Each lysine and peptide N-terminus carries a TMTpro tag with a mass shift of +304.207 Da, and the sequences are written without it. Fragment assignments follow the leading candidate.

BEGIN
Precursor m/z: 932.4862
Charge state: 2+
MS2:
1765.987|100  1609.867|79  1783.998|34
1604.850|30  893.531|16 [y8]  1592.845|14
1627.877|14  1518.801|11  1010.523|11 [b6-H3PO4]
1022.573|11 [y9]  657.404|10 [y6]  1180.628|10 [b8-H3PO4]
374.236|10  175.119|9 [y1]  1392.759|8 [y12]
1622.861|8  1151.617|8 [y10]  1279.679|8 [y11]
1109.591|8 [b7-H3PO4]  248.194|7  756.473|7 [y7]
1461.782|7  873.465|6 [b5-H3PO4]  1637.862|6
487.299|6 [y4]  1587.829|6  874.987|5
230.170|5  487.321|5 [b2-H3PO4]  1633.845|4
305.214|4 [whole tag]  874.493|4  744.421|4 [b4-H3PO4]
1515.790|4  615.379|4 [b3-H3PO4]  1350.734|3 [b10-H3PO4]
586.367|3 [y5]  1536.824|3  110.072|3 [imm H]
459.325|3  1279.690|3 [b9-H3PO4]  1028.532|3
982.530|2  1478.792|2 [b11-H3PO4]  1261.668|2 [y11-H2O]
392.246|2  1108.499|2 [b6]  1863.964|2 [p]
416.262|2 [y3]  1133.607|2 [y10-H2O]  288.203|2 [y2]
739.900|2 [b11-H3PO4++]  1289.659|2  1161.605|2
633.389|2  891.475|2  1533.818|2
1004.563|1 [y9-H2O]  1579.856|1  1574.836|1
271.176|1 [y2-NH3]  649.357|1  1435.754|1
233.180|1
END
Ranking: {"S[Phospho]LQEEHVAVAQLR": "99%"}
PTMs: phosphorylation on S1
Chemical formula: C71[13C]7H132N21[15N]2O27P
Theoretical neutral mass: 1862.9576 Da
Share of listed intensity explained: 31%
Bond coverage: 12 of 12
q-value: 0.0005
Protein match: Plectin (PLEC, Q15149)
Species: Homo sapiens
Measured neutral mass: 1862.958 Da
Order not fixed by the main ion series: none

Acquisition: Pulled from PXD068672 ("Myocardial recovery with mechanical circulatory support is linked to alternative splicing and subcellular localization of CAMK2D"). Sample species: Homo sapiens. Experimental condition: material: left ventricular myocardium. The proteins had been digested by trypsin. Acquisition instrument: Q Exactive HF-X. Note that fragments of known charge are reported as if singly charged.